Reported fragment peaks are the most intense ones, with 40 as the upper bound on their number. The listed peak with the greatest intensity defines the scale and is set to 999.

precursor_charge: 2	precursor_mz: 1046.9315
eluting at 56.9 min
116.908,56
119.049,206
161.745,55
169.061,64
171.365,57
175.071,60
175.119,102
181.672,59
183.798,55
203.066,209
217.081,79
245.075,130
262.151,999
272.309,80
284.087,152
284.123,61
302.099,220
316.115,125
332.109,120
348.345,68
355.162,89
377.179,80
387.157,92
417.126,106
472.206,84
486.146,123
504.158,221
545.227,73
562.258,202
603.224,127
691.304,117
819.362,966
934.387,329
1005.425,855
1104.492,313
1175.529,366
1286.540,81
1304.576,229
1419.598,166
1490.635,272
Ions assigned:
175.119  y1 +R
262.151  y2 +S
377.179  y3 +D
562.258  y5 +NA
691.304  y6 +E
819.362  y8 +GA
934.387  y9 +D
1005.425  y10 +A
1104.492  y11 +V
1175.529  y12 +A
1304.576  y13 +E
1419.598  y14 +D
1490.635  y15 +A
203.066  b2 +SD
332.109  b3 +E
504.158  b5 +GD
603.224  b6 +V
545.227  y5-NH3
486.146  b5-H2O
175.071  a2
217.081  internal DE-CO
245.075  internal DE
284.087  internal DEG-H2O
302.099  internal DEG
316.115  internal ADE
417.126  internal DEGD
Ranking:
1) SDEGDVADEAVADGAENADSR - 99%
Mods: none; Precursor mass error: +0.9 ppm; Share of listed intensity explained: 86%; Protein match: Protein translocase subunit SecE (secE, P9WGN7); Location: 2-22; Species: Mycobacterium tuberculosis; Residues the ladder does not order: S1-D2, G4-D5, G14-A15, N17-A18

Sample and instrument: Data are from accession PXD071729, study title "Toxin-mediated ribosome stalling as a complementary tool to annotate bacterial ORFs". Sample species: Mycobacterium tuberculosis H37Rv. Digestion: trypsin. Data were collected on Orbitrap Eclipse.